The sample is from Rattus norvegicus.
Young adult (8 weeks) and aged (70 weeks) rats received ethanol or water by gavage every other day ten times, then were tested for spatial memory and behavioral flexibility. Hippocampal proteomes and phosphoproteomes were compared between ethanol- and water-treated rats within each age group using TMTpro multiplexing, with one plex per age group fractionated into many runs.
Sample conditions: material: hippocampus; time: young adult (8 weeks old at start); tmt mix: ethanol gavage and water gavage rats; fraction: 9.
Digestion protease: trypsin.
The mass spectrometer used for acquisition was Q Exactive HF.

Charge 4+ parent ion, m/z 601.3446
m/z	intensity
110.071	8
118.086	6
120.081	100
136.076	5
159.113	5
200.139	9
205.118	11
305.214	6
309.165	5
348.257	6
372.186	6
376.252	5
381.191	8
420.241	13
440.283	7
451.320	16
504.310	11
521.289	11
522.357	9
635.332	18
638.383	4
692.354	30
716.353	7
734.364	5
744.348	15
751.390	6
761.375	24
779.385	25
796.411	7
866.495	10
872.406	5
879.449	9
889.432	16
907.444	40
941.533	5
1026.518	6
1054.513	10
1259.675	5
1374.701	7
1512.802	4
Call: (+304.21)-VFSLDVPDHPTPTGLAK(+304.21) - highly likely, 90%
PTMs: a TMTpro tag on the N-terminus and a TMTpro tag on K17
Precursor mass error: -0.4 ppm
Bond coverage: 5 of 16
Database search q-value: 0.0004
Protein match: RCG59981 (Elfn2, A6HSL8)
Taxon: Rattus norvegicus
Precursor neutral mass: 2401.349 Da
Annotation:
ion	m/z
H immonium	110.071
F immonium	120.081
intact tag	305.214
y1	451.320
y2	522.357
b3	638.383
b5	866.495
b11	1512.802